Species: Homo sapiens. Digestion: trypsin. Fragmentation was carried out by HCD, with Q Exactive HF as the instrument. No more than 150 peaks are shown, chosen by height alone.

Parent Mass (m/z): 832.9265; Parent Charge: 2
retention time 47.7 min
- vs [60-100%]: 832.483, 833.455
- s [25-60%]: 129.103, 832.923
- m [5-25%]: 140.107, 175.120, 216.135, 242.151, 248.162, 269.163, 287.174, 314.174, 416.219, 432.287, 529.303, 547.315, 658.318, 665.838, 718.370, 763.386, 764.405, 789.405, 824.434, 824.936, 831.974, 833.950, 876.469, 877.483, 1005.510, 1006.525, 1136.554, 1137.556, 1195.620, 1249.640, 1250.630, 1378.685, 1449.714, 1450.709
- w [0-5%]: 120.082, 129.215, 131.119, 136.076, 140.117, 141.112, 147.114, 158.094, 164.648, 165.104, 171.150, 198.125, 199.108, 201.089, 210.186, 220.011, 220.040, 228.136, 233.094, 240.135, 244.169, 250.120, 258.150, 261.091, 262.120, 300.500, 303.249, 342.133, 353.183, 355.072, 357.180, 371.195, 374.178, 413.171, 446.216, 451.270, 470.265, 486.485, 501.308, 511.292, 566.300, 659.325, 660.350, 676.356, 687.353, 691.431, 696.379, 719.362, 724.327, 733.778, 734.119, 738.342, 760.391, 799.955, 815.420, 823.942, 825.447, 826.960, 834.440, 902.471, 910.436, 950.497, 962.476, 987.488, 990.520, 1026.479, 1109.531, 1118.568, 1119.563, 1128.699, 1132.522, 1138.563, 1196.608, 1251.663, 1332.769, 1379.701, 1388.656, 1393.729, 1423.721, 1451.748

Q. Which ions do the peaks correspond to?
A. 129.103 = y(1)-H2O | 147.114 = y(1) | 198.125 = b(2)-H2O | 199.108 = b(2)-NH3 | 201.089 = AE internal | 216.135 = b(2) | 248.162 = y(2) | 261.091 = ME internal | 269.163 = b(3)-H2O | 287.174 = b(3) | 314.174 = AEL internal | 374.178 = ELM internal | 416.219 = b(4) | 432.287 = y(3) | 501.308 = a(5) | 511.292 = b(5)-H2O | 529.303 = b(5) | 547.315 = y(4) | 660.350 = b(6) | 676.356 = y(5) | 763.386 = y(6) | 789.405 = y(13)²⁺ | 876.469 = y(7) | 902.471 = b(8) | 987.488 = y(8)-H2O | 1005.510 = y(8) | 1118.568 = b(10) | 1119.563 = b(10) isotope | 1136.554 = y(9) | 1137.556 = y(9) isotope | 1138.563 = y(9) 2nd isotope | 1249.640 = y(10) | 1378.685 = y(11) | 1449.714 = y(12) | 1450.709 = y(12) isotope

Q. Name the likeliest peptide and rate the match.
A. SKAELMEISEDK(prop)TK (confidence 90%)

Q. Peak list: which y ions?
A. y1, y2, y3, y4, y5, y6, y7, y8, y9, y10, y11, y12 and y13.

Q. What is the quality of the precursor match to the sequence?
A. A theoretical m/z of 832.9242 puts the error at +2.8 ppm.

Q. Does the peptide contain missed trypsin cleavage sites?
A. 1, after K2.

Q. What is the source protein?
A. Lupus La protein (SSB, P05455), residues 75 to 88.